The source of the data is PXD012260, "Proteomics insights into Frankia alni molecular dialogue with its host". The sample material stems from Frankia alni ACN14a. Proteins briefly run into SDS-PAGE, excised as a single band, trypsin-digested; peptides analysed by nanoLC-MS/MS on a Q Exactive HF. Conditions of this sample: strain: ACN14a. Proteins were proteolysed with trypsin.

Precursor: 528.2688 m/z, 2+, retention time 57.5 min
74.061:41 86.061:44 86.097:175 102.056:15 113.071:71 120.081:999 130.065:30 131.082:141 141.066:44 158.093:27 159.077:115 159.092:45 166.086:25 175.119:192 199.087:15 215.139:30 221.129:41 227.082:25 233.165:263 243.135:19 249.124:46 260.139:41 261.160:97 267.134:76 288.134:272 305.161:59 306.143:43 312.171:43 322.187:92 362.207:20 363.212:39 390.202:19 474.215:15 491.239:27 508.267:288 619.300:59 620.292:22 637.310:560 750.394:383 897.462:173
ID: GTFLEWFR (99%)
PTMs: none | Formula: C52H70N12O12 | Theoretical neutral mass: 1054.5236 Da | Explained intensity: 91% | Bonds covered: 6 of 7 | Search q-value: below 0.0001 | Protein match: dTDP-4-dehydrorhamnose 3,5-epimerase (dTDP-4-keto-6-deoxyglucose 3,5-epimerase) (dTDP-L-rhamnose synthetase) (rfbC, Q0RD59) | Taxon: Frankia alni
Marked peaks:
y1: 175.12
y2: 322.19
y3: 508.27
y4: 637.31
y5: 750.39
y6: 897.46
b2: 159.08
b3: 306.14
y1-NH3: 158.09
y2-NH3: 305.16
y3-NH3: 491.24
y4-H2O: 619.30
b2-H2O: 141.07
b3-H2O: 288.13
a2: 131.08
internal LE-CO: 215.14
internal TF-CO: 221.13
internal FL-CO: 233.17
internal LE: 243.14
internal TF: 249.12
internal FL: 261.16
internal TFL: 362.21
internal FLE: 390.20
immonium T: 74.06
immonium L/I: 86.10
immonium E: 102.06
immonium F: 120.08
immonium W: 159.09